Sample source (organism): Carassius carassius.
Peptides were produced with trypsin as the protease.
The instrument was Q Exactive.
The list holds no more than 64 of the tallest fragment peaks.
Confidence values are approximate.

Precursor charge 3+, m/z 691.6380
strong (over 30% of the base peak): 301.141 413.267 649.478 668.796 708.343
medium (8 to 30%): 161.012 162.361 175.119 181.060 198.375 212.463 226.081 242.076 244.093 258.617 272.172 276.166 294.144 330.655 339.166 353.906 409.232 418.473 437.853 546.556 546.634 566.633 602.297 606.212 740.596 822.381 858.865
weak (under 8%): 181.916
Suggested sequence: ENIDELNMEYNPSDHPR (90%)
Theoretical neutral mass: 2071.8905 Da
Error: +0.8 ppm
Intensity explained: 29%
Bonds covered: 7 of 16
Measured neutral mass: 2071.892 Da
Residues the ladder does not order: E1-N2, D4-Y10, P12-D14
Explained peaks: 175.119 (y1); 226.081 (b2-H2O); 244.093 (b2); 272.172 (y2); 339.166 (b3-H2O); 409.232 (y3); 708.343 (y6); 822.381 (y7); 858.865 (y14++)